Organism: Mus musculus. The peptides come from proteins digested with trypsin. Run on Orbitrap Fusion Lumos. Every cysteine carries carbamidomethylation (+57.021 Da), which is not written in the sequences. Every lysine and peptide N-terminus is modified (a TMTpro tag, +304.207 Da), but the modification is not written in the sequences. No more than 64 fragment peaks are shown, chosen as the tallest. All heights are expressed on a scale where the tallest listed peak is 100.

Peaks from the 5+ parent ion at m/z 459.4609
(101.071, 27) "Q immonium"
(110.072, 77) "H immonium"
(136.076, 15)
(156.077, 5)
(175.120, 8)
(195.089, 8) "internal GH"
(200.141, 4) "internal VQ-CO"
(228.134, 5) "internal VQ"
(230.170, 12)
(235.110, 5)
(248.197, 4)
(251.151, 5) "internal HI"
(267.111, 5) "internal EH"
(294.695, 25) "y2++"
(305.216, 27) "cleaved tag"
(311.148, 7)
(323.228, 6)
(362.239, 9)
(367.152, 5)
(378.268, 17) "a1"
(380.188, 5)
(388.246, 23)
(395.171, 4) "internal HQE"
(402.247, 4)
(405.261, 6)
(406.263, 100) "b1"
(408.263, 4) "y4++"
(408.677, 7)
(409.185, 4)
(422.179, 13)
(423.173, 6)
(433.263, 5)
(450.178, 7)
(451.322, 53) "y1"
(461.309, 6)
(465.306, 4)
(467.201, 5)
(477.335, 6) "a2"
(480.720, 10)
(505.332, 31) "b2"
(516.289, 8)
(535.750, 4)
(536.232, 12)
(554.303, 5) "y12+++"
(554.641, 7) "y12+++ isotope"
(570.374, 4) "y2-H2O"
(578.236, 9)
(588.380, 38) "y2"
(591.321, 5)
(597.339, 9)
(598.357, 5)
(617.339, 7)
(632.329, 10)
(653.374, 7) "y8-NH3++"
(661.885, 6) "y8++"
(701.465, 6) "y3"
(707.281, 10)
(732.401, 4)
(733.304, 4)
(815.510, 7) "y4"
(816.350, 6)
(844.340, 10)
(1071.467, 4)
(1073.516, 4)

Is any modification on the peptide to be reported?
No modification to report.

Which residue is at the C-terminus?
K = lysine.

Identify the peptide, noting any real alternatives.
TVQGSGHQEHINIHK (very high, 99%)

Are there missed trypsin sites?
No site was missed.

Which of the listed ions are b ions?
b1 and b2.

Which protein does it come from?
Src substrate cortactin (Cttn, Q60598), residues 43 to 57.

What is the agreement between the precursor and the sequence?
From the calculated m/z, 459.4590, an error of +4.2 ppm follows.